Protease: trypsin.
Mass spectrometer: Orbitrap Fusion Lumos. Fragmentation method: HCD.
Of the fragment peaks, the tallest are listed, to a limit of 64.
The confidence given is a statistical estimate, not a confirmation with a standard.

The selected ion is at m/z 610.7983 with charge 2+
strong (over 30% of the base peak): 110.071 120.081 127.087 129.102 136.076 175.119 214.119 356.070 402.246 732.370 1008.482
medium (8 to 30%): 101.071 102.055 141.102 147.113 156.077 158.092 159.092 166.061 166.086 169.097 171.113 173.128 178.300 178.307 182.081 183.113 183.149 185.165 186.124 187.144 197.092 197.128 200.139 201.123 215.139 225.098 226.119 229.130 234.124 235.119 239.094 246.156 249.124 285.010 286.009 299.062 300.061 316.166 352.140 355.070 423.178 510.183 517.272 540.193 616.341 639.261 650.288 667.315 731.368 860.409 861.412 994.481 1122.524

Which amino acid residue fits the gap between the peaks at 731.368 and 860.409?
The gap comes to 129.041. The residue that fits is glutamate (E), residue mass 129.043.

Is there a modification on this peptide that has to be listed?
No, none to report.

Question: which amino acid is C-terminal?
Arginine, i.e. R.

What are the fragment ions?
175.119  y1 +R
246.156  y2 +A
402.246  y4 +GV
517.272  y5 +D
616.341  y6 +V
731.368  y7 +D
860.409  y8 +E
214.119  b2 +VN
158.092  y1-NH3
229.130  y2-NH3
197.092  b2-NH3
186.124  a2
102.055  immonium E
120.081  immonium F

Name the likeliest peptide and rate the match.
- VNFEDVDGVAR | firm

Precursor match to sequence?
That is an error of -1.0 ppm, since the calculated m/z is 610.7989.

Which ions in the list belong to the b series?
b2.